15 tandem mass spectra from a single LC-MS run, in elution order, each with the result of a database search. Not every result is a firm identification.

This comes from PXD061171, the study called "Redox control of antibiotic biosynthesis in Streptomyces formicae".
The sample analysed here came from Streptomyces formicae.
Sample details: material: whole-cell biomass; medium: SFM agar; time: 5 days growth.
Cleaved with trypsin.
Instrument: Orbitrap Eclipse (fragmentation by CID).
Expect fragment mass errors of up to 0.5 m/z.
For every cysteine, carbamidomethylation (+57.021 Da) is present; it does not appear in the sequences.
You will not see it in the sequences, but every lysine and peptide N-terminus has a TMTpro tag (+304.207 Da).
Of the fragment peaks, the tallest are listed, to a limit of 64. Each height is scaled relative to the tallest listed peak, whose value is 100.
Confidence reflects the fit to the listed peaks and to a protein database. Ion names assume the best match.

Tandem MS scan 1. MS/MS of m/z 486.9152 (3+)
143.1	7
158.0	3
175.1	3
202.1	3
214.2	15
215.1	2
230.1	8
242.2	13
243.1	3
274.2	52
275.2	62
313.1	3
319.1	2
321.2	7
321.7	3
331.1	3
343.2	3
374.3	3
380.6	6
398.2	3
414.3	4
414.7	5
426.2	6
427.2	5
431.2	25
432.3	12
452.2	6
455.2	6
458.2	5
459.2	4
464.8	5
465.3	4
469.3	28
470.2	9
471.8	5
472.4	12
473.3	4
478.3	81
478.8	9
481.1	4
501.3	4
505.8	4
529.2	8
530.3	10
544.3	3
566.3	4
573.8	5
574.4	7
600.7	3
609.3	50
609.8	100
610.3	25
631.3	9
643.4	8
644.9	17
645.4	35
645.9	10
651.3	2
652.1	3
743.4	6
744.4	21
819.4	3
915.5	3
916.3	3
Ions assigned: none
Match: not identified
Neutral mass: 1457.724 Da

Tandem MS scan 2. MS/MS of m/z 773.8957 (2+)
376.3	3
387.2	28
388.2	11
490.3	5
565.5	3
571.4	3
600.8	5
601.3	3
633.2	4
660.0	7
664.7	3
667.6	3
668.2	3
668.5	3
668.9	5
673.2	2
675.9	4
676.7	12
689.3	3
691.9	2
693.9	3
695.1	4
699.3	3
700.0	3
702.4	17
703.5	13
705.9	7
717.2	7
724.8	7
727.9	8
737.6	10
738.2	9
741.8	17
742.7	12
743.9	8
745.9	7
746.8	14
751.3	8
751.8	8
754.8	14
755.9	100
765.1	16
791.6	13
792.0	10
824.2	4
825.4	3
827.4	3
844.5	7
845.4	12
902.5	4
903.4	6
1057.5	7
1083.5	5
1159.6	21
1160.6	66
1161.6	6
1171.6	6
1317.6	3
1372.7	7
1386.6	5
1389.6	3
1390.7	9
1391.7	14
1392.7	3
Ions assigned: none
Match: no reliable match
Neutral mass: 1545.777 Da

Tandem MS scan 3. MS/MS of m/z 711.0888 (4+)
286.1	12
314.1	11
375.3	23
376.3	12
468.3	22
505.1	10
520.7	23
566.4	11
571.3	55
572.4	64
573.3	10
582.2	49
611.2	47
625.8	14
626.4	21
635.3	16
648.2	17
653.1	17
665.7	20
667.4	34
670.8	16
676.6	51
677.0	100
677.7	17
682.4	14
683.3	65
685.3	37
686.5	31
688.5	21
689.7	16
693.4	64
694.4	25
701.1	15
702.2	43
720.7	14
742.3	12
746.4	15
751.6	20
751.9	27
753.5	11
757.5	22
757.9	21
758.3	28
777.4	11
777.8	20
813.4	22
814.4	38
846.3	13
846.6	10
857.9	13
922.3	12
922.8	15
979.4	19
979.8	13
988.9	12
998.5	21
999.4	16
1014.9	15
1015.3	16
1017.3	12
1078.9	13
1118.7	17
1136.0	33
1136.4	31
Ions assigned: none
Match: unassigned
Neutral mass: 2840.326 Da

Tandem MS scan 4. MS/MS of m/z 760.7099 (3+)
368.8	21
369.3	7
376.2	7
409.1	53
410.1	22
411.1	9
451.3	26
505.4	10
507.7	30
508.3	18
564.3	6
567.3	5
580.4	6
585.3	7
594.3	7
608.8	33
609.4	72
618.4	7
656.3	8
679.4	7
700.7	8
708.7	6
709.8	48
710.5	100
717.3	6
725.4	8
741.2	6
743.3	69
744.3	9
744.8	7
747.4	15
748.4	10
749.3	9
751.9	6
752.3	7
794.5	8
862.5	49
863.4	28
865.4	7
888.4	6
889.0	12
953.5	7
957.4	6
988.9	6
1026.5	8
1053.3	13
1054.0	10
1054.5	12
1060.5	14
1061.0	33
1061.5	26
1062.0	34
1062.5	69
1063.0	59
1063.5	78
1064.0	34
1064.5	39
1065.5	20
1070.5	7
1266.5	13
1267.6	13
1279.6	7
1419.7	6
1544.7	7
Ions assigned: none
Match: unknown
Neutral mass: 2279.108 Da

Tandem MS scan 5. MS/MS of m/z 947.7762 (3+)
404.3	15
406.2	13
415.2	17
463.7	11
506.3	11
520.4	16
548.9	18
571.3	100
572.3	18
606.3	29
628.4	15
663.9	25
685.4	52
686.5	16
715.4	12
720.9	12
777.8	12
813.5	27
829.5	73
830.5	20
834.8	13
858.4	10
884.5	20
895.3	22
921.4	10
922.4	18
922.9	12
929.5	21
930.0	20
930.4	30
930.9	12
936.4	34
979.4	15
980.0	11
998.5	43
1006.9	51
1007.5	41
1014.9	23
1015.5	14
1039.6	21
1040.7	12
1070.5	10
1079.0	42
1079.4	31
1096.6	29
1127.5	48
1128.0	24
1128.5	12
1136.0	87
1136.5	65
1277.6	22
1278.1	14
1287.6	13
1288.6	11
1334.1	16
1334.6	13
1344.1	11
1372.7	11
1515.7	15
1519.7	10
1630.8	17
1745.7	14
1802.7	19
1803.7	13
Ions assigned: none
Match: not identified
Neutral mass: 2840.307 Da

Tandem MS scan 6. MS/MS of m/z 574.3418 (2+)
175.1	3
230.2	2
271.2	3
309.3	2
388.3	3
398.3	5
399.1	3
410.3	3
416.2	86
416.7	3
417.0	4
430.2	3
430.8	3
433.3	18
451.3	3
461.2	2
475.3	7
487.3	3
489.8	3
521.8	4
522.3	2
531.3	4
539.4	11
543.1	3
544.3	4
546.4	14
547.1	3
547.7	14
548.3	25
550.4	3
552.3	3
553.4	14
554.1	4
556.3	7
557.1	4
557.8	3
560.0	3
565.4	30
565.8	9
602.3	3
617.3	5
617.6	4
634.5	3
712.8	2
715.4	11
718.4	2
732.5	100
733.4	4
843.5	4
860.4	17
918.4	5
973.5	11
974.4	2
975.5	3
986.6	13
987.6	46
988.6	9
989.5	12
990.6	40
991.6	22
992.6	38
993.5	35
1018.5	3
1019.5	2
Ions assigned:
| m/z | ion |
|---|---|
| 175.1 | y1+ |
| 416.2 | y3+ |
| 531.3 | y4+ |
| 602.3 | y5+ |
| 715.4 | y6+ |
| 433.3 | b1+ |
| 546.4 | b2+ |
| 617.3 | b3+ |
| 732.5 | b4+ |
| 860.4 | b5+ |
| 973.5 | b6+ |
| 271.2 | y2-NH3+ |
| 398.3 | y3-H2O+ |
| 843.5 | b5-NH3+ |
| 565.4 | parent-H2O++ |
| 733.4 | b4+ M+1 |
| 974.4 | b6+ M+1 |
Match: QIADQLR
Conf.: 0.90
Calculated monoisotopic mass: 1146.6682 Da
Bonds covered: 6 of 6
Neutral mass: 1146.669 Da

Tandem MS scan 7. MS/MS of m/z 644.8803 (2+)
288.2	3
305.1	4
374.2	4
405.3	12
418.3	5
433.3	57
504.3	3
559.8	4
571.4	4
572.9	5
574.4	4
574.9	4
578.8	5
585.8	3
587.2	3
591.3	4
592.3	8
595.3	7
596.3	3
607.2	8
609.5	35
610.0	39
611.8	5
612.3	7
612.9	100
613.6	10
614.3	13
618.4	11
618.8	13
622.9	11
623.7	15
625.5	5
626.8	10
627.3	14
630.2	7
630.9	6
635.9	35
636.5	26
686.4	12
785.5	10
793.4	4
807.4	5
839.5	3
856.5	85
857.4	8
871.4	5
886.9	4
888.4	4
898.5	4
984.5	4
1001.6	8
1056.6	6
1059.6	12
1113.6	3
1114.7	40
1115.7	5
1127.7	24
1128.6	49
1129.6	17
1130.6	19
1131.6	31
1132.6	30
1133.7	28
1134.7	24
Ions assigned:
| m/z | ion |
|---|---|
| 504.3 | y4+ |
| 856.5 | y8+ |
| 433.3 | b1+ |
| 587.2 | b3+ |
| 686.4 | b4+ |
| 785.5 | b5+ |
| 898.5 | b6+ |
| 1114.7 | b8+ |
| 374.2 | y3-NH3+ |
| 839.5 | y8-NH3+ |
| 405.3 | a1+ |
| 635.9 | parent-H2O++ |
| 857.4 | y8+ M+1 |
| 1115.7 | b8+ M+1 |
Match: QPGVVLTDR
Conf.: 0.65
Not ruled out: anything else, probability 0.35
Neutral mass: 1287.746 Da

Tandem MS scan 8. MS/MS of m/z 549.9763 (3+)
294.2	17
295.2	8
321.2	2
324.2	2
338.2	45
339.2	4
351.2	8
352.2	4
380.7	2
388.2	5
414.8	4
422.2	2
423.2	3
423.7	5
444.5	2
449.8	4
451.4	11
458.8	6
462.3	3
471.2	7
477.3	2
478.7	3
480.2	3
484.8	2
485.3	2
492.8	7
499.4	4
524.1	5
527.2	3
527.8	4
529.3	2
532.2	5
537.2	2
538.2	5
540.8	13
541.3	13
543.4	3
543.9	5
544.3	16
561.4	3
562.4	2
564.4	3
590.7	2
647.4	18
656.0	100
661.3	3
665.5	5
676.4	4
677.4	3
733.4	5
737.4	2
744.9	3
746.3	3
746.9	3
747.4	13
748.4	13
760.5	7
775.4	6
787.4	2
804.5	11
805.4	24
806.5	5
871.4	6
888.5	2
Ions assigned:
| m/z | ion |
|---|---|
| 338.2 | y2+ |
| 661.3 | y5+ |
| 775.4 | y6+ |
| 388.2 | y6++ |
| 888.5 | y7+ |
| 477.3 | b2+ |
| 647.4 | b4+ |
| 760.5 | b5+ |
| 656.0 | b10++ |
| 737.4 | b11++ |
| 321.2 | y2-NH3+ |
| 544.3 | parent-H2O+++ |
Match: TAAVLLNHADYR
Conf.: 0.95
Calculated monoisotopic mass: 1646.9065 Da
Bonds covered: 7 of 11
Neutral mass: 1646.907 Da

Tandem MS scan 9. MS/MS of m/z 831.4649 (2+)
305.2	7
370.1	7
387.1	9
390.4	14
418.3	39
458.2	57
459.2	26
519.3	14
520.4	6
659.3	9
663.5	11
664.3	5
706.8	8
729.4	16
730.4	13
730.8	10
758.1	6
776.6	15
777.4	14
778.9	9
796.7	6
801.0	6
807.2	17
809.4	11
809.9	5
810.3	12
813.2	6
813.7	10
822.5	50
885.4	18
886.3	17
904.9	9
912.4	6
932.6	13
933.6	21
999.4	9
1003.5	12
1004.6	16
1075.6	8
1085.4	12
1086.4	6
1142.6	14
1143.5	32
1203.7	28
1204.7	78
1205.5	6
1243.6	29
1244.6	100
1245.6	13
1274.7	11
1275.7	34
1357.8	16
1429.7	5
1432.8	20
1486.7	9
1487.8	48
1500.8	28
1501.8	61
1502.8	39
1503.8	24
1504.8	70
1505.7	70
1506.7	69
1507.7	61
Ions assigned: none
Match: no peptide assigned
Neutral mass: 1660.915 Da

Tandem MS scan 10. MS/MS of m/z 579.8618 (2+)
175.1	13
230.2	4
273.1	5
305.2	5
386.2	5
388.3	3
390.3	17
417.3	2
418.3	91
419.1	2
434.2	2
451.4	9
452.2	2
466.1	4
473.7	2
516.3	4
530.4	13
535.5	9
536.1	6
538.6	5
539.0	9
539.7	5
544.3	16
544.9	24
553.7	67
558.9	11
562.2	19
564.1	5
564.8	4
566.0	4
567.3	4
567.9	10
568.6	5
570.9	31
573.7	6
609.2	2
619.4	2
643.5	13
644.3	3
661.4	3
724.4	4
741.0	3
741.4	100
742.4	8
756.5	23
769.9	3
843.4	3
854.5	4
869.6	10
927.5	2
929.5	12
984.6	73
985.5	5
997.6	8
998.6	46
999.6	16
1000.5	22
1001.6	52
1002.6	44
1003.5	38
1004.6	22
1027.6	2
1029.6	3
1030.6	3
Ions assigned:
| m/z | ion |
|---|---|
| 175.1 | y1+ |
| 516.3 | y4+ |
| 741.4 | y7+ |
| 418.3 | b1+ |
| 643.5 | b4+ |
| 756.5 | b5+ |
| 869.6 | b6+ |
| 984.6 | b7+ |
| 273.1 | y2-NH3+ |
| 386.2 | y3-NH3+ |
| 724.4 | y7-NH3+ |
| 390.3 | a1+ |
| 544.3 | a3+ |
| 570.9 | parent-H2O++ |
| 419.1 | b1+ M+1 |
| 742.4 | y7+ M+1 |
| 985.5 | b7+ M+1 |
Match: LPGAIIDR
Conf.: 0.85
Not ruled out: anything else, probability 0.15
Calculated monoisotopic mass: 1157.7093 Da
Bonds covered: 5 of 7
Neutral mass: 1157.709 Da

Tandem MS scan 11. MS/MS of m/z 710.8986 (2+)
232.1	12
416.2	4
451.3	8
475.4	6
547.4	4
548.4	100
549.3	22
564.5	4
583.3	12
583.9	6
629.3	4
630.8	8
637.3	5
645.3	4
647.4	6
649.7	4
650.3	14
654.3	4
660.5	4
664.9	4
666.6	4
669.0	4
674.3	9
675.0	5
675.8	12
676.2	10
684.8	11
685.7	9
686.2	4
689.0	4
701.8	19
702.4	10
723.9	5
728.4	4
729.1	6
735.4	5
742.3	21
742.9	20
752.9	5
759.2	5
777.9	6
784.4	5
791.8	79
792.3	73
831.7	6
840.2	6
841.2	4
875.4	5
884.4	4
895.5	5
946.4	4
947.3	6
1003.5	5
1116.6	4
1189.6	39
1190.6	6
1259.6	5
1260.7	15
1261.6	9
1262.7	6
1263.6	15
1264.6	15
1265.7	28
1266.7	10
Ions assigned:
| m/z | ion |
|---|---|
| 232.1 | y2+ |
| 875.4 | y8+ |
| 946.4 | y9+ |
| 475.4 | b2+ |
| 660.5 | b4+ |
| 1003.5 | b7+ |
| 1189.6 | b9+ |
| 645.3 | y6-NH3+ |
| 742.3 | b5-NH3+ |
| 701.8 | parent-H2O++ |
| 1190.6 | b9+ M+1 |
Match: GLANVMLADGR
Conf.: 0.55
Not ruled out: anything else, probability 0.45
Neutral mass: 1419.783 Da

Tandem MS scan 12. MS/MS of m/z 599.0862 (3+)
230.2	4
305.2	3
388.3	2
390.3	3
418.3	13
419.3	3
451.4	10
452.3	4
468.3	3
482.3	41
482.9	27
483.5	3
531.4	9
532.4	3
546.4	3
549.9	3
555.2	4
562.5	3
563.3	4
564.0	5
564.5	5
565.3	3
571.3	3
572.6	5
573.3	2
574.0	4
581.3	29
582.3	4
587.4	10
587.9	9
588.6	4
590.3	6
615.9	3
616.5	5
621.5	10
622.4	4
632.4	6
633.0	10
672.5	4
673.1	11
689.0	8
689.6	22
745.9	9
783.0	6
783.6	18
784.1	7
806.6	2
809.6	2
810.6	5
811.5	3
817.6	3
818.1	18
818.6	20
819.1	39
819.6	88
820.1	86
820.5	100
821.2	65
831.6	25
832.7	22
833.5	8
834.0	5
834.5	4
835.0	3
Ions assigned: none
Match: no confident match
Neutral mass: 1794.237 Da

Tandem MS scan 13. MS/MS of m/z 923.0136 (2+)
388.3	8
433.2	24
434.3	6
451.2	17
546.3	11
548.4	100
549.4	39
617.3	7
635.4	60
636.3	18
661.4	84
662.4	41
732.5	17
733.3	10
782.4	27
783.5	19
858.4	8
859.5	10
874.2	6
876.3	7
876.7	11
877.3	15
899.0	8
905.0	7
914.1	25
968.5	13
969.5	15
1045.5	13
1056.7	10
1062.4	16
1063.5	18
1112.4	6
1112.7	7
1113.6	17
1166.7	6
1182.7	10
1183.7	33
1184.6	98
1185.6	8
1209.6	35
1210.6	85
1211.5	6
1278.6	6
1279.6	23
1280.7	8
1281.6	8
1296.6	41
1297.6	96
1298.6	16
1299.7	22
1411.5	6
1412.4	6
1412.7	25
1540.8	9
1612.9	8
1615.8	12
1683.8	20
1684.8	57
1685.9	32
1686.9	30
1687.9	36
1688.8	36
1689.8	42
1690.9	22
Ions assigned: none
Match: unknown
Neutral mass: 1844.013 Da

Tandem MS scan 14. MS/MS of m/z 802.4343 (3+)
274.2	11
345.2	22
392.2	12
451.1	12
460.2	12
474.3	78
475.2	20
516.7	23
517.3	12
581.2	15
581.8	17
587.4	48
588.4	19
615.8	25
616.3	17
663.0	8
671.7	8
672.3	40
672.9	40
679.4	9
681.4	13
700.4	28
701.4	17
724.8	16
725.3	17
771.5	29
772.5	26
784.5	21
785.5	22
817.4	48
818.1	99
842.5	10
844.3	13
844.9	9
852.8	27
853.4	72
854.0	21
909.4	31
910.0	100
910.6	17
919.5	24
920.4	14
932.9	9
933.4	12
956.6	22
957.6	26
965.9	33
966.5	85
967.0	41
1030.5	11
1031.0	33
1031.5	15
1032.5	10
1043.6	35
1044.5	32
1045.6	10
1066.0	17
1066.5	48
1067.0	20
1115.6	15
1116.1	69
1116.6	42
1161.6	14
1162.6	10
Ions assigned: none
Match: unidentified
Neutral mass: 2404.281 Da

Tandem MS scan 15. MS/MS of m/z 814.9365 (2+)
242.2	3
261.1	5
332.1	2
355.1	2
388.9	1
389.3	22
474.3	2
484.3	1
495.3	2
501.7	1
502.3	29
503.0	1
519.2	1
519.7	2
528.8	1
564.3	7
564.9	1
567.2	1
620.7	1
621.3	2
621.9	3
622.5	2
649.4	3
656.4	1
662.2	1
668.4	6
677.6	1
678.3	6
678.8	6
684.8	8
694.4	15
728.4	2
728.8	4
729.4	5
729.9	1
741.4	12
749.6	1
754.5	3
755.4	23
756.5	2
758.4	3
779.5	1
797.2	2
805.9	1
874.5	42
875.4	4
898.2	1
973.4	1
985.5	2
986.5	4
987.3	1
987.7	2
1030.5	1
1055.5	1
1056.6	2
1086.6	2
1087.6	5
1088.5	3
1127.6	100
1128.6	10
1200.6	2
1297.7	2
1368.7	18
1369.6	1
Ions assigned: none
Match: unknown
Neutral mass: 1627.858 Da